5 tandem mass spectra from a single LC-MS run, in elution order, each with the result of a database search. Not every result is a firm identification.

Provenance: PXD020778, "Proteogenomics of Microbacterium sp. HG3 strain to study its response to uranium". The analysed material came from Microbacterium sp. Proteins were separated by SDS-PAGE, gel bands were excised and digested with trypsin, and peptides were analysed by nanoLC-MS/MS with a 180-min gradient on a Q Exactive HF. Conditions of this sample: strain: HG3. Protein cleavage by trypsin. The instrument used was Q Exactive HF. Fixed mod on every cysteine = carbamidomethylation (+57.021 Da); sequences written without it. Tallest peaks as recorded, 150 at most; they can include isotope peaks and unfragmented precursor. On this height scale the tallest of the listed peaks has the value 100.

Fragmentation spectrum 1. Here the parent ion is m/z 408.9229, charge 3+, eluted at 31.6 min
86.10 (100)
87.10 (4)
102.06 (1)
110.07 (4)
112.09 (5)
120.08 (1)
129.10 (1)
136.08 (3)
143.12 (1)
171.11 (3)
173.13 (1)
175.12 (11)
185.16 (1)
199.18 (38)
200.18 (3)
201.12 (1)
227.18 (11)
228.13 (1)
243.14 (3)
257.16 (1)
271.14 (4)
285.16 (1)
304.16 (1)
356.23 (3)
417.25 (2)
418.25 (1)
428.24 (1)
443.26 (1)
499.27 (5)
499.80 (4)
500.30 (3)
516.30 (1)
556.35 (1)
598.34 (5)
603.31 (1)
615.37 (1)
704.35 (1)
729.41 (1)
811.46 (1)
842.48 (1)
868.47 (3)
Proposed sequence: LLLGGGVVANRR (high, 90%)
Cleavages seen: 6 of 11
Interpreted peaks: 86.10 = immonium L/I, 199.18 = a2, 175.12 = y1, 227.18 = b2, 598.34 = y5-NH3, 112.09 = immonium R-NH3, 499.27 = y4-NH3, 271.14 = internal GGGV, 499.80 = y10 2+, 87.10 = immonium L/I isotope, 868.47 = y9-NH3, 171.11 = internal LG, 500.30 = y10 2+ isotope, 200.18 = a2 isotope, 443.26 = y9 2+, 143.12 = internal LG-CO, 428.24 = y3-NH3, 285.16 = internal VAN, 811.46 = y8-NH3, 615.37 = y5, 516.30 = y4, 228.13 = internal LGG, 556.35 = y11 2+

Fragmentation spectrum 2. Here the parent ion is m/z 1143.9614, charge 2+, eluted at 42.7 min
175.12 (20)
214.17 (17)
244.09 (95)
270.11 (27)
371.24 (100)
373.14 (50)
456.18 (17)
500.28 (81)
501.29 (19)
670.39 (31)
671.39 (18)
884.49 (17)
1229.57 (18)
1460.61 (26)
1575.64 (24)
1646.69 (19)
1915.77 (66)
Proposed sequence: NEEPGDADDDDDDDVAVEPVR (high, 90%)
Cleavages seen: 8 of 20
Interpreted peaks: 371.24 = y3, 244.09 = b2, 500.28 = y4, 373.14 = b3, 670.39 = y6, 270.11 = internal PGD, 175.12 = y1, 501.29 = y4 isotope, 1229.57 = y11, 671.39 = y6 isotope, 884.49 = y8

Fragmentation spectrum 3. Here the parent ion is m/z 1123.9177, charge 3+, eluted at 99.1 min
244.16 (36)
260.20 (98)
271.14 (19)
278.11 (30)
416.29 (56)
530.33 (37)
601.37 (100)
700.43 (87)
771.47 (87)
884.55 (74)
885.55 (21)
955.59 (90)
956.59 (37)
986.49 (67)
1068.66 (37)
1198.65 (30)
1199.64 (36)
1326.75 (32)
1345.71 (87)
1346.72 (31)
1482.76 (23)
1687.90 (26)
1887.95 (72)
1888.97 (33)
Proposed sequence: YNTGPKPLDLVFHGGSGSTDEEIALAVANGVIK (high, 90%)
Cleavages seen: 15 of 32
Interpreted peaks: 601.37 = y6, 260.20 = y2, 955.59 = y10, 1345.71 = b12, 700.43 = y7, 771.47 = y8, 884.55 = y9, 1887.95 = y20, 986.49 = b9, 416.29 = y4, 530.33 = y5, 956.59 = y10 isotope, 1068.66 = y11, 1326.75 = y13, 1346.72 = b12 isotope, 278.11 = b2, 1198.65 = b11, 1482.76 = b13, 271.14 = internal NGV

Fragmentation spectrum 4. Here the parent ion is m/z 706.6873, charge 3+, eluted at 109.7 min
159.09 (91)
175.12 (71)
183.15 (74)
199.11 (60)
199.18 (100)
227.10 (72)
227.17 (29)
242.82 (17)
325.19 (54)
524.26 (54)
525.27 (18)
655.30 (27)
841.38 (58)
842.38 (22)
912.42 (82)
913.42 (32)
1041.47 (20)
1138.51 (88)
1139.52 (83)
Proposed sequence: LLGSVGEPINPEAWMWYR (high, 90%)
Cleavages seen: 8 of 17
Interpreted peaks: 199.18 = a2, 159.09 = immonium W, 1138.51 = y8, 1139.52 = y8 isotope, 912.42 = y6, 227.10 = internal EP, 175.12 = y1, 199.11 = internal EP-CO, 841.38 = y5, 524.26 = y3, 325.19 = internal PIN, 913.42 = y6 isotope, 227.17 = b2, 655.30 = y4, 842.38 = y5 isotope, 1041.47 = y7, 525.27 = y3 isotope

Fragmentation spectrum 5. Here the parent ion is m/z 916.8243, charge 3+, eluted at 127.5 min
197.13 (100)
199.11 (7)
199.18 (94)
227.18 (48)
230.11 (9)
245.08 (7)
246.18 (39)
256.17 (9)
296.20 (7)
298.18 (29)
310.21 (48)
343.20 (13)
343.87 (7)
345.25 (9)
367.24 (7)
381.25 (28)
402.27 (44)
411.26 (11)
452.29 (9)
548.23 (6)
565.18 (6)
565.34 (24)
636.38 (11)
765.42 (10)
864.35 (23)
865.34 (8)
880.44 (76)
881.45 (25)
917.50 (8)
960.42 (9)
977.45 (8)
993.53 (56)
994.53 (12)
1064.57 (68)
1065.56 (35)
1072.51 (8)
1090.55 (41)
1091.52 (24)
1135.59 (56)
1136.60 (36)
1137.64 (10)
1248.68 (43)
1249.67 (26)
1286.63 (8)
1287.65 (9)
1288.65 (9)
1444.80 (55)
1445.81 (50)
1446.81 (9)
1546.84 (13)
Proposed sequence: ILSAASCTTNAITPVLAAIDEAYGVVK (low, 50%) or IISAASCTTNAITPVLAAIDEAYGVVK (low, 50%)
Interpreted peaks (top candidate): 197.13 = internal PV, 199.18 = a2, 880.44 = y8, 1064.57 = y10, 1135.59 = y11, 993.53 = y9, 1444.80 = y14, 1445.81 = y14 isotope, 310.21 = internal PVL, 227.18 = b2, 402.27 = y4, 1248.68 = y12, 246.18 = y2, 1136.60 = y11 isotope, 298.18 = internal TPV, 381.25 = internal PVLA, 881.45 = y8 isotope, 565.34 = y5, 343.20 = internal LSAA, 994.53 = y9 isotope, 411.26 = internal ITPV, 636.38 = y6, 765.42 = y7, 345.25 = y3, 256.17 = internal LAA, 230.11 = internal SAA, 1287.65 = b13-NH3, 1288.65 = b13-NH3 isotope, 452.29 = internal PVLAA, 1446.81 = y14 2nd isotope, 1286.63 = b13-H2O, 1072.51 = b11-H2O, 367.24 = b4-H2O, 199.11 = internal TP, 296.20 = b3-H2O, 245.08 = internal DE